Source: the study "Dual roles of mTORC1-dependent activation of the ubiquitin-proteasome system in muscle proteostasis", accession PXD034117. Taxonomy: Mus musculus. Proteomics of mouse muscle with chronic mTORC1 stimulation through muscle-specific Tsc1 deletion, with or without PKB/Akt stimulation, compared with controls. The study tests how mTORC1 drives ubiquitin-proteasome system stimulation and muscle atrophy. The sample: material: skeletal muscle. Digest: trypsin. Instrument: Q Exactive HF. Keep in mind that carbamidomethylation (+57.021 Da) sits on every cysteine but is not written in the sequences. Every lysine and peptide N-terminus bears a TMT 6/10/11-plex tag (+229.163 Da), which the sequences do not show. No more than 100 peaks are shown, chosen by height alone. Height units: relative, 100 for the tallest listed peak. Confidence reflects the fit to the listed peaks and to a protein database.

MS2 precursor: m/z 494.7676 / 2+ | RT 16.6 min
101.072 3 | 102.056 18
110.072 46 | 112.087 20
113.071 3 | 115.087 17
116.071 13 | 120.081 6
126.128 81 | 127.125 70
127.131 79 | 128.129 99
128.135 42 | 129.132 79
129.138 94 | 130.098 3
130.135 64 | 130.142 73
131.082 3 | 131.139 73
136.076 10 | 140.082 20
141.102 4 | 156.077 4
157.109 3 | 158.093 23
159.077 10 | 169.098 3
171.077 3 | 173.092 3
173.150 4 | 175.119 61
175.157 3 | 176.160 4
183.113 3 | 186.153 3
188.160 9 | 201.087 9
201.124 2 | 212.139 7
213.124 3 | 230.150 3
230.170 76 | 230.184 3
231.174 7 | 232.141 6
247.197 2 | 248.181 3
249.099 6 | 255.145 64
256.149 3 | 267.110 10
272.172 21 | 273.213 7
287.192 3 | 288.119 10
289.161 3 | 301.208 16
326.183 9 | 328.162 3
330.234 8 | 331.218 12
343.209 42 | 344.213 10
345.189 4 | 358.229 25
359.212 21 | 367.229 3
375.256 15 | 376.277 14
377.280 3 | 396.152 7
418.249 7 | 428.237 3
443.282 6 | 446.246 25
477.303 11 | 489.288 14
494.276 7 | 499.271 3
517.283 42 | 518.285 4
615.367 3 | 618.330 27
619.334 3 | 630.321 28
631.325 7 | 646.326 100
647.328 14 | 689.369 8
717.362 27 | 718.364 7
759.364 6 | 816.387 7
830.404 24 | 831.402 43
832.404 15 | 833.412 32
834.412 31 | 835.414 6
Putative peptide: ESAEAPR (0.98)
Modified residues: only the fixed ones; Error: +1.9 ppm; Bond coverage: 6 of 6; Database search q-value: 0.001; Measured neutral mass: 987.521 Da; Order not fixed by the main ion series: none
Assigned peaks: 102.06 (E immonium), 112.09 (R-NH3 immonium), 126.13 (reporter ion), 127.13 (reporter ion), 127.13 (reporter ion), 128.13 (reporter ion), 128.14 (reporter ion), 129.13 (reporter ion), 129.14 (reporter ion), 130.14 (reporter ion), 130.14 (reporter ion), 131.08 (internal-SA-CO), 131.14 (reporter ion), 141.10 (internal-AP-CO), 157.11 (y1-H2O), 158.09 (y1-NH3), 159.08 (internal-SA), 169.10 (internal-AP), 173.09 (internal-AE-CO), 175.12 (y1), 201.09 (internal-AE), 230.17 (intact tag), 231.17 (intact tag+i), 255.15 (y2-NH3), 256.15 (y2-NH3+i), 272.17 (y2), 288.12 (internal-SAE), 326.18 (y3-NH3), 331.22 (a1), 343.21 (y3), 344.21 (y3+i), 359.21 (b1), 418.25 (a2), 428.24 (b2-H2O), 446.25 (b2), 489.29 (a3), 499.27 (b3-H2O), 517.28 (b3), 518.29 (b3+i), 618.33 (a4), 619.33 (a4+i), 630.32 (y6), 631.33 (y6+i), 646.33 (b4), 647.33 (b4+i), 689.37 (a5), 717.36 (b5), 718.36 (b5+i)